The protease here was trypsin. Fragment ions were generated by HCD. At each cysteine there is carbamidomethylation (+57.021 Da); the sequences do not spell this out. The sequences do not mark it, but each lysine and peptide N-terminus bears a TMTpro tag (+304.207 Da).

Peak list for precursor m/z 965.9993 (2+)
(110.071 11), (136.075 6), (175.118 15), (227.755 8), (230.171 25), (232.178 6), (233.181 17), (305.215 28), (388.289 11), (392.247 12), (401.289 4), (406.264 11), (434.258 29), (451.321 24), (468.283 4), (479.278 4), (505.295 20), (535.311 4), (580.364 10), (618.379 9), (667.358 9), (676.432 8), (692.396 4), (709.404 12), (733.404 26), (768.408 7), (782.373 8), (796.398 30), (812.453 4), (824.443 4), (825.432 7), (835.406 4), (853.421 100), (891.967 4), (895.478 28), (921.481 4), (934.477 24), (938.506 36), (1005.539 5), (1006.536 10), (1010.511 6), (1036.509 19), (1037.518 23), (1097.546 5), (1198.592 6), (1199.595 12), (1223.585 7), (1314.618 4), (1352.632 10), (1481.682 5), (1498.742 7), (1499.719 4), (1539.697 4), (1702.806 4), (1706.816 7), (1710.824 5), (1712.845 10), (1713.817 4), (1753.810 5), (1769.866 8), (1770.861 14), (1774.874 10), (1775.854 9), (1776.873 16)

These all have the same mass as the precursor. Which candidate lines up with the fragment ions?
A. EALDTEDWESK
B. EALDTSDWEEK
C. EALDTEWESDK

B fits best. Matches (b and y ions) = 7 for A, 13 for B and 7 for C.

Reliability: almost certain, 99%
Marked peaks:
b1 434.258
y4 895.478
whole tag 305.215
b4 733.404
y1 451.321
b7 13C 1037.518
b2 505.295
b7 1036.509
y3 709.404
a1 406.264
y2 580.364
b3 618.379
y5 1010.511
y7 1198.592
y6 1097.546
b6 921.481